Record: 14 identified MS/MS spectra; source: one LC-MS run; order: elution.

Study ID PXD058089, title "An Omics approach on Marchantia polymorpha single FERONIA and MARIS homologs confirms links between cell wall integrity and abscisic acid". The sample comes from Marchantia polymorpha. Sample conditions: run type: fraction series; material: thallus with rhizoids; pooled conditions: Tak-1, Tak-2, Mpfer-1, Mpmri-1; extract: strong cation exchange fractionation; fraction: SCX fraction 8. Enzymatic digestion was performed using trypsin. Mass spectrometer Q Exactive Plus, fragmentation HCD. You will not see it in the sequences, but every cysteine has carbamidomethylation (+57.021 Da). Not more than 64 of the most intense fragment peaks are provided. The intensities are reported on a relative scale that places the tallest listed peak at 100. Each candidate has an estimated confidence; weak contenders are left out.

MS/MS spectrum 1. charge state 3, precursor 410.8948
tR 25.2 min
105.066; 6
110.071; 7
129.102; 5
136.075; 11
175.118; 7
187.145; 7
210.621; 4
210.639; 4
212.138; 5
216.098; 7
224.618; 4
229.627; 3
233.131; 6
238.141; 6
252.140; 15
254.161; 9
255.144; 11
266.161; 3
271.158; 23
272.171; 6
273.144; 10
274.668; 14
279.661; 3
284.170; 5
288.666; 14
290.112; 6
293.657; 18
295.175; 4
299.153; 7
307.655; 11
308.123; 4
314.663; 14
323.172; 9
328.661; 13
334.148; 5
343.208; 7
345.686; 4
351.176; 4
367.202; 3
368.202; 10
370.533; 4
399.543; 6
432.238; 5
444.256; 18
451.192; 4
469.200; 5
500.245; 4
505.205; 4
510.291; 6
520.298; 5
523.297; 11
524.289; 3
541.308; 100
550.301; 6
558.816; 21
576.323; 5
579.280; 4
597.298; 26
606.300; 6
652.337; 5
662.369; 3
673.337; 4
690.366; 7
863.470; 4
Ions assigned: 175.118 = y_1 +R, 272.171 = y_2 +P, 343.208 = y_3 +A, 444.256 = y_4 +T, 541.308 = y_5 +P, 271.158 = y_5²⁺, 863.470 = y_8 +PPQ, 432.238 = y_8²⁺, 510.291 = y_9²⁺ +R, 558.816 = y_10²⁺ +P, 368.202 = b_3 +NPR, 233.131 = b_4²⁺ +P, 690.366 = b_6 +PQ, 345.686 = b_6²⁺, 254.161 = y_2-H2O, 255.144 = y_2-NH3, 523.297 = y_5-H2O, 652.337 = y_6-NH3, 550.301 = y_10-NH3²⁺, 351.176 = b_3-NH3, 224.618 = b_4-NH3²⁺, 273.144 = b_5-NH3²⁺, 673.337 = b_6-NH3, 662.369 = a_6, 323.172 = internal PPQ, 576.323 = internal PRPPQ
Candidate: NPRPPQPTAPR - 0.99
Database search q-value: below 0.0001

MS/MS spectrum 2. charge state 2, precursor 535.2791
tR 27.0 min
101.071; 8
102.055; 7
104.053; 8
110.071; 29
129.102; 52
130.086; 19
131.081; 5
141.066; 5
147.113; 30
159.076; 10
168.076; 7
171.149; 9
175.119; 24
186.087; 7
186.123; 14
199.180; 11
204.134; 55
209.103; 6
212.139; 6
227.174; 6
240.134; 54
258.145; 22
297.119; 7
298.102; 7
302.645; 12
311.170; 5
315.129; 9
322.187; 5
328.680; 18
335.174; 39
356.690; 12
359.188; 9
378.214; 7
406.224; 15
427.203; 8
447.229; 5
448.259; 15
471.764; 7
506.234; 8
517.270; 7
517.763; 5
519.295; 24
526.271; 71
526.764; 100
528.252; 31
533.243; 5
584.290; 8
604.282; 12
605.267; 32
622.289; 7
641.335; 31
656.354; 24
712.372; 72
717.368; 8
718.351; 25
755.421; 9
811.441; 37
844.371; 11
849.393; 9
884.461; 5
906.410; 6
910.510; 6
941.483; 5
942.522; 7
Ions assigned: 147.113 = y_1 +K, 204.134 = y_2 +G, 335.174 = y_3 +M, 448.259 = y_4 +I, 519.295 = y_5 +A, 656.354 = y_6 +H, 328.680 = y_6²⁺, 755.421 = y_7 +V, 378.214 = y_7²⁺, 884.461 = y_8 +E, 941.483 = y_9 +G, 186.087 = b_2 +QG, 315.129 = b_3 +E, 622.289 = b_6 +VHA, 129.102 = y_1-H2O, 130.086 = y_1-NH3, 186.123 = y_2-H2O, 168.076 = b_2-H2O, 297.119 = b_3-H2O, 298.102 = b_3-NH3, 533.243 = b_5-H2O, 604.282 = b_6-H2O, 605.267 = b_6-NH3, 302.645 = b_6-H2O²⁺, 717.368 = b_7-H2O, 718.351 = b_7-NH3, 359.188 = b_7-H2O²⁺, 849.393 = b_8-NH3, 906.410 = b_9-NH3, 101.071 = a_1, 526.271 = prec-H2O²⁺, 526.764 = prec-NH3²⁺, 209.103 = internal HA, 322.187 = internal HAI, 102.055 = immonium E, 104.053 = immonium M, 110.071 = immonium H
Candidate: QGEVHAIMGK - 0.99
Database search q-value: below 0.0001; Source protein: ABC transporter domain-containing protein (AXG93_638s1440, A0A176W6Z8); Location: 136-145
Likely also present: GTVVAITHDR (2+), giving 159.076 = b_2, 175.119 = y_1, 258.145 = b_3, 427.203 = y_3, 528.252 = y_4, 641.335 = y_5, 712.372 = y_6, 811.441 = y_7, 910.510 = y_8

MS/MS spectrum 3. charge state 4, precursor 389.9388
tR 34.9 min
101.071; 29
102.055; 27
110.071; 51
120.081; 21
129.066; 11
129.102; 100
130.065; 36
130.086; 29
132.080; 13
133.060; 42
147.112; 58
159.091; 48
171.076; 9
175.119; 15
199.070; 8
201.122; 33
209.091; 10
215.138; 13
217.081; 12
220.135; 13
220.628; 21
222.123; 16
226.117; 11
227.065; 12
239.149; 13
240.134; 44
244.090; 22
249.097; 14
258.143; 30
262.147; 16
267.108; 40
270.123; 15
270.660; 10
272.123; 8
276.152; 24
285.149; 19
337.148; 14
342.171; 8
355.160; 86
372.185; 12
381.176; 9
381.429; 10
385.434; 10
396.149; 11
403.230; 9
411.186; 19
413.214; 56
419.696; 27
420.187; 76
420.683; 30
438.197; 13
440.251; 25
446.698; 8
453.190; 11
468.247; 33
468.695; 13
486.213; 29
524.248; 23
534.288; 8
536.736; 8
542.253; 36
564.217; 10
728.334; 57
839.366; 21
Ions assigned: 147.112 = y_1 +K, 276.152 = y_2 +E, 413.214 = y_3 +H, 542.253 = y_4 +E, 728.334 = y_5 +W, 486.213 = y_7²⁺ +DQ, 536.736 = y_8²⁺ +T, 372.185 = b_3 +QKD, 129.102 = y_1-H2O, 130.086 = y_1-NH3, 258.143 = y_2-H2O, 524.248 = y_4-H2O, 839.366 = y_6-NH3, 419.696 = y_6-H2O²⁺, 420.187 = y_6-NH3²⁺, 239.149 = b_2-H2O, 240.134 = b_2-NH3, 120.081 = b_2-H2O²⁺, 355.160 = b_3-NH3, 468.247 = b_4-NH3, 285.149 = b_5-NH3²⁺, 342.171 = b_6-H2O²⁺, 101.071 = a_1, 385.434 = prec-H2O⁴⁺, 199.070 = internal TD-H2O, 215.138 = internal LT, 217.081 = internal TD, 244.090 = internal DQ, 249.097 = internal EH-H2O, 267.108 = internal EH, 396.149 = internal EHE, 102.055 = immonium E, 110.071 = immonium H, 159.091 = immonium W
Candidate: QKDLTDQWEHEK - 0.99
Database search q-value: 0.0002; Source protein: Clp R domain-containing protein (AXG93_2528s1600, A0A176WPN8); Location: 561-572

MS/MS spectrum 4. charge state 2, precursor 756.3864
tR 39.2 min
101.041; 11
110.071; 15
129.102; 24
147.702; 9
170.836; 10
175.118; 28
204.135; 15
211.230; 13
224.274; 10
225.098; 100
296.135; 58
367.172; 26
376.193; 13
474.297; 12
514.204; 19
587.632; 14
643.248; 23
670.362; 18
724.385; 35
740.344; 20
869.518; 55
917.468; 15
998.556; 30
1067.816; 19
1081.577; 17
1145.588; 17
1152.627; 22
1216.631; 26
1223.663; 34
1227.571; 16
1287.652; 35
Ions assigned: 175.118 = y_1 +R, 376.193 = y_3 +SN, 869.518 = y_8, 998.556 = y_9 +E, 1145.588 = y_10 +M[Oxidation], 1216.631 = y_11 +A, 225.098 = b_2 +SH, 296.135 = b_3 +A, 367.172 = b_4 +A, 514.204 = b_5 +M[Oxidation], 643.248 = b_6 +E, 1152.627 = y_11-CH4SO, 1223.663 = y_12-CH4SO, 724.385 = prec-CH4SO²⁺, 110.071 = immonium H
Candidate: SHAAM[Oxidation]EPVIIASNR - 0.99
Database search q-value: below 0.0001; Source protein: Lipoxygenase (AXG93_4776s1460, A0A176VTP0); Location: 630-643

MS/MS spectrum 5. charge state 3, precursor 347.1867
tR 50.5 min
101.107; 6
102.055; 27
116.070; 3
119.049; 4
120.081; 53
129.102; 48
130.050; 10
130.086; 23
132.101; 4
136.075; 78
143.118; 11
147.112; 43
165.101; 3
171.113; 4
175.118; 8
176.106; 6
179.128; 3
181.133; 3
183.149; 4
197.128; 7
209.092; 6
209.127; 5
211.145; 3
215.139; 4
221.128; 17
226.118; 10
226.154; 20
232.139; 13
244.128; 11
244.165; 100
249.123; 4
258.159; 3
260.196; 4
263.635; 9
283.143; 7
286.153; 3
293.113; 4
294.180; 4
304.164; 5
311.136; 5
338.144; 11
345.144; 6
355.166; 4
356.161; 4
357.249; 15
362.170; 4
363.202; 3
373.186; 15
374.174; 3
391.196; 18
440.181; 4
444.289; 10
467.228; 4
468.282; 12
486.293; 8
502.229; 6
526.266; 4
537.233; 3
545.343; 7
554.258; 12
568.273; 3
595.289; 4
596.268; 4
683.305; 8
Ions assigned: 147.112 = y_1 +K, 244.165 = y_2 +P, 357.249 = y_3 +L, 179.128 = y_3²⁺, 486.293 = y_4 +E, 244.128 = b_2 +DK, 391.196 = b_3 +F, 554.258 = b_4 +Y, 683.305 = b_5 +E, 129.102 = y_1-H2O, 130.086 = y_1-NH3, 226.154 = y_2-H2O, 468.282 = y_4-H2O, 226.118 = b_2-H2O, 373.186 = b_3-H2O, 374.174 = b_3-NH3, 537.233 = b_4-NH3, 363.202 = a_3, 526.266 = a_4, 183.149 = internal LP-CO, 211.145 = internal LP, 283.143 = internal FY-CO, 293.113 = internal YE, 311.136 = internal FY, 440.181 = internal FYE, 568.273 = internal KFYE, 101.107 = immonium K, 102.055 = immonium E, 120.081 = immonium F, 136.075 = immonium Y
Candidate: DKFYELPK - 0.99
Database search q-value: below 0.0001

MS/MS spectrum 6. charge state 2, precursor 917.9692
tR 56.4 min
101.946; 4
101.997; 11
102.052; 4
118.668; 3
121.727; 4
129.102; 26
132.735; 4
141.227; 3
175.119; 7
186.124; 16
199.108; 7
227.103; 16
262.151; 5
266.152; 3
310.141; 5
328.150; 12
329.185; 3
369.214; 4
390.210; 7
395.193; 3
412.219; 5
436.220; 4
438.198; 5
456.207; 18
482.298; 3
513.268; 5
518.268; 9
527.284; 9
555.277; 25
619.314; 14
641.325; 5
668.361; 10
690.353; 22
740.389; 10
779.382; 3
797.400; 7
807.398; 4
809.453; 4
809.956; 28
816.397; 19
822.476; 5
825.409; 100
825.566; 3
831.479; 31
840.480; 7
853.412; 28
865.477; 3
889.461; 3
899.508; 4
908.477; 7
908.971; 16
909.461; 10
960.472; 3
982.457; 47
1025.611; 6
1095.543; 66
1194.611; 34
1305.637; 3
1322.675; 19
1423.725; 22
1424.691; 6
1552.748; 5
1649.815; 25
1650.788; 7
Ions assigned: 175.119 = y_1 +R, 262.151 = y_2 +S, 390.210 = y_3 +Q, 518.268 = y_4 +Q, 619.314 = y_5 +T, 690.353 = y_6 +A, 853.412 = y_7 +Y, 982.457 = y_8 +E, 1095.543 = y_9 +I, 1194.611 = y_10 +V, 1322.675 = y_11 +Q, 1423.725 = y_12 +T, 1552.748 = y_13 +E, 1649.815 = y_14 +P, 825.409 = y_14²⁺, 889.461 = y_15²⁺ +K, 186.124 = b_2 +GK, 412.219 = b_4 +PE, 513.268 = b_5 +T, 641.325 = b_6 +Q, 740.389 = b_7 +V, 1305.637 = y_11-NH3, 816.397 = y_14-H2O²⁺, 266.152 = b_3-NH3, 395.193 = b_4-NH3, 908.971 = prec-H2O²⁺, 909.461 = prec-NH3²⁺, 199.108 = internal PE-CO, 227.103 = internal PE, 310.141 = internal PET-H2O, 328.150 = internal PET, 329.185 = internal TQV, 456.207 = internal PETQ, 555.277 = internal PETQV, 668.361 = internal PETQVI
Candidate: GKPETQVIEYATQQSR - 0.99
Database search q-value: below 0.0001

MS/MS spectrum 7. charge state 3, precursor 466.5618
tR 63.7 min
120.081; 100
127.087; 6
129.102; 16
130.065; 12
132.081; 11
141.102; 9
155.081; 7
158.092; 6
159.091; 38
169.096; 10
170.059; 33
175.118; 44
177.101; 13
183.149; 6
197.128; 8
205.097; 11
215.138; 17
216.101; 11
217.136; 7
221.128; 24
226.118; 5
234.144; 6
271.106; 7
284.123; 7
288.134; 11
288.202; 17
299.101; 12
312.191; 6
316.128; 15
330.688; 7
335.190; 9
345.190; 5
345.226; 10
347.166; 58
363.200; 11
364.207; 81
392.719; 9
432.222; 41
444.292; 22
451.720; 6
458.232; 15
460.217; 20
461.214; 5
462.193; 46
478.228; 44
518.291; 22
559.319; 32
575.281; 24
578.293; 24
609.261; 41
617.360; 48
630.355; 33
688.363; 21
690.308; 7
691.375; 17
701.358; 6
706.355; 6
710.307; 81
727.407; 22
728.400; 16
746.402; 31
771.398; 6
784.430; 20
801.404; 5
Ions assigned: 175.118 = y_1 +R, 347.166 = y_3 +GD, 462.193 = y_4 +D, 609.261 = y_5 +F, 710.307 = y_6 +T, 363.200 = b_3 +KSF, 478.228 = b_4 +D, 575.281 = b_5 +P, 688.363 = b_6 +I, 158.092 = y_1-NH3, 451.720 = y_8-H2O²⁺, 345.190 = b_3-H2O, 460.217 = b_4-H2O, 771.398 = b_7-H2O, 312.191 = internal PIT, 120.081 = immonium F
Candidate: KSFDPITFDGDR - 0.99
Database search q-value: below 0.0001

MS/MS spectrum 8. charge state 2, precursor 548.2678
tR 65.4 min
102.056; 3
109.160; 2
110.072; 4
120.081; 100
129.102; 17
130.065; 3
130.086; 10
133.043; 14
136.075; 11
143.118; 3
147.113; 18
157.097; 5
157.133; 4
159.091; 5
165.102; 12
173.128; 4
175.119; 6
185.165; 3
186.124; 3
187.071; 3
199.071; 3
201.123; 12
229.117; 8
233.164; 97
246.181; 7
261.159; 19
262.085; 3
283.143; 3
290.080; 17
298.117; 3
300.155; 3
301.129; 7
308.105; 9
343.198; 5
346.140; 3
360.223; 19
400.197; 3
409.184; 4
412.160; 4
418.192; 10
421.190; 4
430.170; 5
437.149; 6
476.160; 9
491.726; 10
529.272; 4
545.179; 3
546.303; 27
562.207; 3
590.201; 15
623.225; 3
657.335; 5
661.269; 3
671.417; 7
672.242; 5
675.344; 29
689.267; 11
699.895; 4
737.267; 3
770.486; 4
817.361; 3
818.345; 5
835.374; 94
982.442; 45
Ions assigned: 147.113 = y_1 +K, 246.181 = y_2 +V, 360.223 = y_3 +N, 546.303 = y_4 +W, 675.344 = y_5 +E, 835.374 = y_6 +C, 418.192 = y_6²⁺, 982.442 = y_7 +F, 491.726 = y_7²⁺, 261.159 = b_2 +IF, 421.190 = b_3 +C, 129.102 = y_1-H2O, 130.086 = y_1-NH3, 343.198 = y_3-NH3, 529.272 = y_4-NH3, 657.335 = y_5-H2O, 817.361 = y_6-H2O, 818.345 = y_6-NH3, 409.184 = y_6-H2O²⁺, 233.164 = a_2, 262.085 = internal CE-CO, 290.080 = internal CE, 301.129 = internal WN, 308.105 = internal FC, 400.197 = internal WNV, 412.160 = internal EWN-H2O, 430.170 = internal EWN, 437.149 = internal FCE, 476.160 = internal CEW, 590.201 = internal CEWN, 623.225 = internal FCEW, 102.056 = immonium E, 120.081 = immonium F, 133.043 = immonium C(cam), 159.091 = immonium W
Candidate: IFCEWNVK - 0.99
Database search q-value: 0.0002; Source protein: 4a-hydroxytetrahydrobiopterin dehydratase (AXG93_2415s1570, A0A176VWP9); Location: 156-163

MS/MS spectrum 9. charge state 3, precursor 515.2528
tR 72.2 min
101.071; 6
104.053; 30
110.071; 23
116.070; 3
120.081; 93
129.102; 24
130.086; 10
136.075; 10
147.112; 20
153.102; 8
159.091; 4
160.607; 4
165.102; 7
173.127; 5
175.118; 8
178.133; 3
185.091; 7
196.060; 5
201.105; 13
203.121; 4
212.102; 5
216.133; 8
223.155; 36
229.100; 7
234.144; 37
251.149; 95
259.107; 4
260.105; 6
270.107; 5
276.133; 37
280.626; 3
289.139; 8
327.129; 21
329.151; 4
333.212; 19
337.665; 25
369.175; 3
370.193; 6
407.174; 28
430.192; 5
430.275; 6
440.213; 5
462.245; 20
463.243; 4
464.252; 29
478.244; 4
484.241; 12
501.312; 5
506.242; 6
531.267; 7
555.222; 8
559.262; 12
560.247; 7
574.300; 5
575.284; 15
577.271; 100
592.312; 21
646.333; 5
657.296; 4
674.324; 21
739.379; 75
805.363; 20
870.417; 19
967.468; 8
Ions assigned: 147.112 = y_1 +K, 234.144 = y_2 +S, 333.212 = y_3 +V, 464.252 = y_4 +M, 592.312 = y_5 +Q, 739.379 = y_6 +F, 370.193 = y_6²⁺, 870.417 = y_7 +M, 967.468 = y_8 +P, 484.241 = y_8²⁺, 251.149 = b_2 +HL, 462.245 = b_4 +PN, 577.271 = b_5 +D, 289.139 = b_5²⁺, 674.324 = b_6 +P, 337.665 = b_6²⁺, 805.363 = b_7 +M, 129.102 = y_1-H2O, 130.086 = y_1-NH3, 216.133 = y_2-H2O, 574.300 = y_5-H2O, 575.284 = y_5-NH3, 559.262 = b_5-H2O, 560.247 = b_5-NH3, 280.626 = b_5-NH3²⁺, 657.296 = b_6-NH3, 329.151 = b_6-NH3²⁺, 223.155 = a_2, 646.333 = a_6, 201.105 = internal PM-CO, 212.102 = internal PN, 229.100 = internal PM, 260.105 = internal QM, 276.133 = internal FQ, 327.129 = internal PND, 407.174 = internal MFQ, 440.213 = internal LPND, 506.242 = internal FQMV, 555.222 = internal PNDPM, 101.071 = immonium Q, 104.053 = immonium M, 110.071 = immonium H, 120.081 = immonium F
Candidate: HLPNDPMFQMVSK - 0.99
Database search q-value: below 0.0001; Source protein: Citrate synthase (AXG93_4776s1100, A0A176VS79); Location: 364-376

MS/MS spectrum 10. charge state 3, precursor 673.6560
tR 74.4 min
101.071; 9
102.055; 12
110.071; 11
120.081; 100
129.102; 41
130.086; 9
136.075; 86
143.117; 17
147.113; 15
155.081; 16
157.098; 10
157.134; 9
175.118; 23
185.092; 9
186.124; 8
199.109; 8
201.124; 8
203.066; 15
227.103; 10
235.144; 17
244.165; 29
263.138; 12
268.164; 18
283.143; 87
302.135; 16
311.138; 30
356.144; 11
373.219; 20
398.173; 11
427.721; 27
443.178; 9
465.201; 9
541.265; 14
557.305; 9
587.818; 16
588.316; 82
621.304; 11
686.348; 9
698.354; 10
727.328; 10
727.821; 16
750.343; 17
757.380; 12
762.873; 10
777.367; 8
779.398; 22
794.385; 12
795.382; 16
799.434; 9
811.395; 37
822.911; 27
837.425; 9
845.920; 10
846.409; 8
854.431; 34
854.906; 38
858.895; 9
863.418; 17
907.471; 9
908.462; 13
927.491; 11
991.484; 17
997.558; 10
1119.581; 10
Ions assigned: 175.118 = y_1 +R, 373.219 = y_3 +PT, 621.304 = y_5 +TM[Oxidation], 750.343 = y_6 +E, 863.418 = y_7 +L, 991.484 = y_8 +Q, 1119.581 = y_9 +K, 698.354 = y_11²⁺ +EF, 762.873 = y_12²⁺ +E, 811.395 = y_13²⁺ +P, 541.265 = y_13³⁺, 854.906 = y_14²⁺ +S, 311.138 = b_2 +FY, 398.173 = b_3 +S, 557.305 = y_5-CH4SO, 686.348 = y_6-CH4SO, 799.434 = y_7-CH4SO, 846.409 = y_7-NH3, 927.491 = y_8-CH4SO, 779.398 = y_13-CH4SO²⁺, 822.911 = y_14-CH4SO²⁺, 283.143 = a_2, 157.098 = internal SP-CO, 185.092 = internal SP, 199.109 = internal PT, 227.103 = internal PE, 356.144 = internal PEE, 443.178 = internal SPEE, 101.071 = immonium Q, 102.055 = immonium E, 120.081 = immonium F, 136.075 = immonium Y
Candidate: FYSPEEFKQLETM[Oxidation]PTR - 0.99
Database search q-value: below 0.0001

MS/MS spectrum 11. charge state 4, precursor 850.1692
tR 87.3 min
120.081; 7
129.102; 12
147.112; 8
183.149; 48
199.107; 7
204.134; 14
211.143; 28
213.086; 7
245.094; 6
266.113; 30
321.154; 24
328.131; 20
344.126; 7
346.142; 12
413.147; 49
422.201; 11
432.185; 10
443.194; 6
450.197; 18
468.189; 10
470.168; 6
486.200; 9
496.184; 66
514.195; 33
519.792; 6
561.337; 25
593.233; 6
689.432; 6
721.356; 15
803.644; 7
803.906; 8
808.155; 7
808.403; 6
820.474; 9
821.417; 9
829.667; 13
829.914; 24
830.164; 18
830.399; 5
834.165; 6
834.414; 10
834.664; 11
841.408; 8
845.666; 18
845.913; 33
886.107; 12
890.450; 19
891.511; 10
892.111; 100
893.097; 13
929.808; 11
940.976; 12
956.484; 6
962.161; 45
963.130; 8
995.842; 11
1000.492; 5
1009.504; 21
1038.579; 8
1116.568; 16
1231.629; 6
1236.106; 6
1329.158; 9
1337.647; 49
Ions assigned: 147.112 = y_1 +K, 204.134 = y_2 +G, 561.337 = y_5 +PFI, 689.432 = y_6 +K, 820.474 = y_7 +M, 891.511 = y_8 +A, 1038.579 = y_9 +F, 519.792 = y_9²⁺, 890.450 = y_15²⁺, 940.976 = y_16²⁺ +T, 1009.504 = y_17²⁺ +H, 1116.568 = y_19²⁺ +TI, 1231.629 = y_21²⁺ +MV, 821.417 = y_21³⁺, 892.111 = y_23³⁺ +PD, 929.808 = y_24³⁺ +L, 962.161 = y_25³⁺ +P, 995.842 = y_26³⁺ +T, 808.155 = y_28⁴⁺ +PM[Oxidation], 266.113 = b_3 +[Gln->pyro-Glu]-QGP, 413.147 = b_4 +M[Oxidation], 514.195 = b_5 +T, 129.102 = y_1-H2O, 1000.492 = y_17-H2O²⁺, 1329.158 = y_23-NH3²⁺, 450.197 = b_5-CH4SO, 496.184 = b_5-H2O, 593.233 = b_6-H2O, 486.200 = a_5, 834.165 = prec-CH4SO⁴⁺, 845.666 = prec-H2O⁴⁺, 845.913 = prec-NH3⁴⁺, 183.149 = internal PL-CO, 199.107 = internal TP, 211.143 = internal PL, 213.086 = internal PD, 245.094 = internal PM[Oxidation], 328.131 = internal PM[Oxidation]T-H2O, 344.126 = internal PDM, 346.142 = internal PM[Oxidation]T, 443.194 = internal PM[Oxidation]TP, 120.081 = immonium F, 808.403 = y_28⁴⁺ 13C, 834.414 = prec-CH4SO⁴⁺ 13C, 834.664 = prec-CH4SO⁴⁺ 13C2
Candidate: [Gln->pyro-Glu]-QGPM[Oxidation]TPLPDMVTIHTPKEEEEFAMKPFIGK - 0.99
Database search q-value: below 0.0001

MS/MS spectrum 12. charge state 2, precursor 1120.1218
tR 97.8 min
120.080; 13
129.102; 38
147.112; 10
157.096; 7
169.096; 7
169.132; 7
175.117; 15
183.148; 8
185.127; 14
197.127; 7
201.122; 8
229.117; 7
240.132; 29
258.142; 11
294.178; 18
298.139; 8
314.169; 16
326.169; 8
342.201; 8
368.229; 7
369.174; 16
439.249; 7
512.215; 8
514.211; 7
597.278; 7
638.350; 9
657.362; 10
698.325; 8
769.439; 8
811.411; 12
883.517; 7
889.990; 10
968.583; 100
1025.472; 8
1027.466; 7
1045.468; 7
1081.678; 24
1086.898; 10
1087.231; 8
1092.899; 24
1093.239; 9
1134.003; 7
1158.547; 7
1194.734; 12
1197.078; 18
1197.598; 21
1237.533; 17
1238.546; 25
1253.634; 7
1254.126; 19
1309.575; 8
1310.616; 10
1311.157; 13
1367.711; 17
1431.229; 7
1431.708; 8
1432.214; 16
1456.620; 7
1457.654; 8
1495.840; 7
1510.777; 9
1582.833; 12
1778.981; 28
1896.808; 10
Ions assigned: 175.117 = y_1 +R, 968.583 = y_9, 1081.678 = y_10 +L, 1194.734 = y_11 +L, 1495.840 = y_14 +DDA, 1778.981 = y_17 +PVS, 889.990 = y_17²⁺, 185.127 = b_2 +LA, 314.169 = b_3 +E, 657.362 = b_6 +FPV, 1045.468 = b_10, 1158.547 = b_11 +L, 1027.466 = b_10-H2O, 1253.634 = b_12-H2O, 240.132 = internal VGT-H2O, 258.142 = internal VGT, 514.211 = internal PVSDD, 120.080 = immonium F
Candidate: LAEFPVSDDALLPVGTILNVR - 0.90
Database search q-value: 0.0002; Source protein: Large ribosomal subunit protein uL3m (AXG93_3348s1020, A0A176VR44); Location: 193-213

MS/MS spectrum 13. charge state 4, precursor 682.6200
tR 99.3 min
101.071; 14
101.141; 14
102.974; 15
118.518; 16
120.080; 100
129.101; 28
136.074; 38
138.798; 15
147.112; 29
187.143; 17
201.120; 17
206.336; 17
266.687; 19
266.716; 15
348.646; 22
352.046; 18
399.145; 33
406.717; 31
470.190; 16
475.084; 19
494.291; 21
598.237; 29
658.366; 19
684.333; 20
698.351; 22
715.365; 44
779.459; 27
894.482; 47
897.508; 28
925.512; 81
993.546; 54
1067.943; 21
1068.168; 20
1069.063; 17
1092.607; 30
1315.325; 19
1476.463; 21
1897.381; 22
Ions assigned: 147.112 = y_1 +K, 494.291 = y_4 +TFV, 779.459 = y_7 +ALT, 894.482 = y_8 +D, 993.546 = y_9 +V, 1092.607 = y_10 +V, 715.365 = b_7, 406.717 = b_8²⁺ +P, 925.512 = b_9 +L, 129.101 = y_1-H2O, 658.366 = y_12-H2O²⁺, 698.351 = b_7-NH3, 897.508 = a_9, 201.120 = internal VT, 399.145 = internal PDAD, 598.237 = internal PDADAQ, 101.071 = immonium Q, 120.080 = immonium F
Candidate: VDRVTSGPLPDADAQLVVDALTTFVK - 0.90
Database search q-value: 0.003; Source protein: Uncharacterized protein (MARPO_0112s0050, A0A2R6WC40)

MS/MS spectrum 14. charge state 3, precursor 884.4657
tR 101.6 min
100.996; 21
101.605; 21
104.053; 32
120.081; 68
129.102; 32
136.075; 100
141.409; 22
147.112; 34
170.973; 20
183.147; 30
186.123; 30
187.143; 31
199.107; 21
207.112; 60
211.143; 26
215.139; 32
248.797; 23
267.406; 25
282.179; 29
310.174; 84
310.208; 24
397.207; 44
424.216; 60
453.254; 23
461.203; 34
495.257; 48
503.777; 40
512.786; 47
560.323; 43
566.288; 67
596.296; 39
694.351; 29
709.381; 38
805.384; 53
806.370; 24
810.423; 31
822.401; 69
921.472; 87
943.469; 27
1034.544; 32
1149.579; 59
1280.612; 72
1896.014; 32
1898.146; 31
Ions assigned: 147.112 = y_1 +K, 310.174 = y_2 +Y, 424.216 = y_3 +N, 495.257 = y_4 +A, 566.288 = y_5 +A, 694.351 = y_6 +Q, 822.401 = y_7 +Q, 921.472 = y_8 +V, 1034.544 = y_9 +I, 1149.579 = y_10 +D, 1280.612 = y_11 +M, 943.469 = b_9, 129.102 = y_1-H2O, 805.384 = y_7-NH3, 207.112 = a_2, 183.147 = internal PL-CO, 187.143 = internal LT-CO, 211.143 = internal PL, 215.139 = internal LT, 282.179 = internal PLA, 397.207 = internal PLAD, 461.203 = internal TIMD, 596.296 = internal PLADAQ, 104.053 = immonium M, 136.075 = immonium Y
Candidate: AYPLADAQLTITIMDIVQQAANYK - 0.90
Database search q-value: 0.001; Source protein: Ribosomal protein eL8/eL30/eS12/Gadd45 domain-containing protein (AXG93_2035s1750, A0A176VR40); Location: 12-35